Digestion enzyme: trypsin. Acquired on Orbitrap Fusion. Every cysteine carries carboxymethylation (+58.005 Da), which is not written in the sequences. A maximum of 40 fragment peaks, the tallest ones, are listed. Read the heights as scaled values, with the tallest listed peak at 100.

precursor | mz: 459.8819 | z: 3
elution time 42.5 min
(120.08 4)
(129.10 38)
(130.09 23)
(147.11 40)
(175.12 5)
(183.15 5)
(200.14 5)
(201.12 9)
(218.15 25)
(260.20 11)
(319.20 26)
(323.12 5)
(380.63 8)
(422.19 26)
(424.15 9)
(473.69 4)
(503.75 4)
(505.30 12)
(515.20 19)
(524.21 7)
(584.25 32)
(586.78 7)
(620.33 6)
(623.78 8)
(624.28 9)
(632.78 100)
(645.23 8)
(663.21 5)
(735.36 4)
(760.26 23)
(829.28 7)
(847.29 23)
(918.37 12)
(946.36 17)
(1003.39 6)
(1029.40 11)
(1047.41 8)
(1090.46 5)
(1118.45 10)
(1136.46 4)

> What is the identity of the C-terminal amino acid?
Lysine, i.e. K.

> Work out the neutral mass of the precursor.
1376.624 Da, from (m/z − 1.00728) × 3.

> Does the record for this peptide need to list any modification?
Negative.

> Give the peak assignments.
147.11 y(1) +K; 218.15 y(2) +A; 319.20 y(3) +T; 505.30 y(5) +SV; 620.33 y(6) +D; 735.36 y(7) +D; 503.75 y(9)++ +RD; 584.25 y(10)++ +C; 632.78 y(11)++ +P; 422.19 y(11)+++; 129.10 y(1)-H2O; 130.09 y(1)-NH3; 200.14 y(2)-H2O; 201.12 y(2)-NH3; 623.78 y(11)-H2O++; 624.28 y(11)-NH3++; 183.15 a(2); 645.23 PCRDD internal; 760.26 PCRDDD internal

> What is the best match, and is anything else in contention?
LPCRDDDSVTAK
Conf.: 99%
Other possibilities: n/a